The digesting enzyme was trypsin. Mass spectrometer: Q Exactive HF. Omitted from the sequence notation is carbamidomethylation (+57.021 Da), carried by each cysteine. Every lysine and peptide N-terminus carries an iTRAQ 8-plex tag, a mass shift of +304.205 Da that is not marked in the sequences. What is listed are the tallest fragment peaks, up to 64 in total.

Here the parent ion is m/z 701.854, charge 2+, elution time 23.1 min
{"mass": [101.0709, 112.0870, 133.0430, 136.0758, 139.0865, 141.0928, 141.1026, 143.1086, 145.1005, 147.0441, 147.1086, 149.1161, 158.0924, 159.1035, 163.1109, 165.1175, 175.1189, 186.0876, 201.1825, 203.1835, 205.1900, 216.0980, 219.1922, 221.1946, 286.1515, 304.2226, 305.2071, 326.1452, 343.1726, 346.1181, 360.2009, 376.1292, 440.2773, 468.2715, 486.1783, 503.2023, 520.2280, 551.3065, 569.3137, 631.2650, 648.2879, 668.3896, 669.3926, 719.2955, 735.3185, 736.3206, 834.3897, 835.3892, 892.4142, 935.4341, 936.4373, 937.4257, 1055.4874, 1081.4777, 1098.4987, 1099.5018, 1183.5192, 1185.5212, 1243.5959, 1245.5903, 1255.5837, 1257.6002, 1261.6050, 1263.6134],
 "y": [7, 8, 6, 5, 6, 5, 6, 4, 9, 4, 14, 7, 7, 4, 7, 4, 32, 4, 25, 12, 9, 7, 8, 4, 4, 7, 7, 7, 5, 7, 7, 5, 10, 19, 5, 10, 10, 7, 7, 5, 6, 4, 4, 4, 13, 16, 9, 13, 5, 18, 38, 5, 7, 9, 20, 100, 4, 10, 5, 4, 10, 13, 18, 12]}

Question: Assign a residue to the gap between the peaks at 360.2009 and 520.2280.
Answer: Between the peaks lies a gap of 160.0271, matching cysteine (C) with carbamidomethylation, for which the residue mass is 160.0306.

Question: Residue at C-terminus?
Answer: Arginine, R.

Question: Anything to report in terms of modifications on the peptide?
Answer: No, there is none to report.

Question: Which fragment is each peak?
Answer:
y1 +R	175.1189
y3 +GQ	360.2009
y4 +C	520.2280
y5 +Q	648.2879
y6 +S	735.3185
y7 +V	834.3897
y8 +T	935.4341
b1 +Y	468.2715
b3 +TV	668.3896
y1-NH3	158.0924
y2-NH3	286.1515
y3-NH3	343.1726
y4-NH3	503.2023
y5-NH3	631.2650
b2-H2O	551.3065
a1	440.2773
internal QCG	346.1181
internal SQC	376.1292
Imm-Q	101.0709
Imm-R-NH3	112.0870
Imm-C(cam)	133.0430
Imm-Y	136.0758

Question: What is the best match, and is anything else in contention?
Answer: YTVSQCGQR, 99%

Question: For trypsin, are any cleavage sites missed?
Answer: Count: 0.

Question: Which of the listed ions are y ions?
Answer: y1, y3, y4, y5, y6, y7 and y8.

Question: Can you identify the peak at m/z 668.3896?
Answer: That's b3 at m/z 668.3896, in other words the first 3 residues (YTV), charge 1+.

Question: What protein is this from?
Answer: Ceruloplasmin (CP, A0A452EK60), residues 709 to 717.